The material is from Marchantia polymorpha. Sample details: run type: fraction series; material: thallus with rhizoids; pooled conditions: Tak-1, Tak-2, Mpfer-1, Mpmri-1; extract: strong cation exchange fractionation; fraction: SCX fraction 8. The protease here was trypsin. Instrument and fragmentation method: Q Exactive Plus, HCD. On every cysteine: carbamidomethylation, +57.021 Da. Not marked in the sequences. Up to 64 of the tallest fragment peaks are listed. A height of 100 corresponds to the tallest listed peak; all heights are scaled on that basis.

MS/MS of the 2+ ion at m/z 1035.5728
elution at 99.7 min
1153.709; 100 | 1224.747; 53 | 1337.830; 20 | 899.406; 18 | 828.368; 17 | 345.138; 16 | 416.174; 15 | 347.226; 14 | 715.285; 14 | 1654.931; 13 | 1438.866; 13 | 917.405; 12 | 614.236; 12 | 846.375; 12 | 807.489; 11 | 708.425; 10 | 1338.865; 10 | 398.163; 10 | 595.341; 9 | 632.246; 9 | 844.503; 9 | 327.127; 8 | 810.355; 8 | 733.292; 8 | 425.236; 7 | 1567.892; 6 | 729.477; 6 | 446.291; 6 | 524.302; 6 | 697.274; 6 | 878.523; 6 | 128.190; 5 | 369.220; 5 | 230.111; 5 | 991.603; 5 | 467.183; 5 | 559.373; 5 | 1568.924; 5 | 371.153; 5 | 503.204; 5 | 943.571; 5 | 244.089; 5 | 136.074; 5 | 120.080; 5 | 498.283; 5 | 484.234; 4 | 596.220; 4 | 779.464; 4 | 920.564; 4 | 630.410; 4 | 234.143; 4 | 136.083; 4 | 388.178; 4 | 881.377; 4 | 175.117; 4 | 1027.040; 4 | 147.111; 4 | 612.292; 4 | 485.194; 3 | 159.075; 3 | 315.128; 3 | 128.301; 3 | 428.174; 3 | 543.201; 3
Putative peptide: TGADASETLAPLVDVALVLSK
P(correct): 99%
PTMs: none
Formula: C91H156N22O32
Calculated monoisotopic mass: 2069.1256 Da
Error: +2.6 ppm
Share of listed intensity explained: 77%
Bonds covered: 18 of 20
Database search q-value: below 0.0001
Measured neutral mass: 2069.131 Da
Stretches of unproven order: T1-G2, P11-L12
What each peak is: y1 at 147.111; y2 at 234.143; y3 at 347.226; y4 at 446.291; y5 at 559.373; y6 at 630.410; y7 at 729.477; y8 at 844.503; y9 at 943.571; y11 at 1153.709; y12 at 1224.747; y13 at 1337.830; y14 at 1438.866; y15 at 1567.892; y16 at 1654.931; b2 at 159.075; b3 at 230.111; b4 at 345.138; b5 at 416.174; b6 at 503.204; b7 at 632.246; b8 at 733.292; b9 at 846.375; b10 at 917.405; b4-H2O at 327.127; b5-H2O at 398.163; b6-H2O at 485.194; b7-H2O at 614.236; b8-H2O at 715.285; b9-H2O at 828.368; b10-H2O at 899.406; a5 at 388.178; precursor-NH3^2 at 1027.040; int. GAD at 244.089; int. GADA at 315.128; int. PLVD at 425.236; int. PLVDV at 524.302; int. PLVDVA at 595.341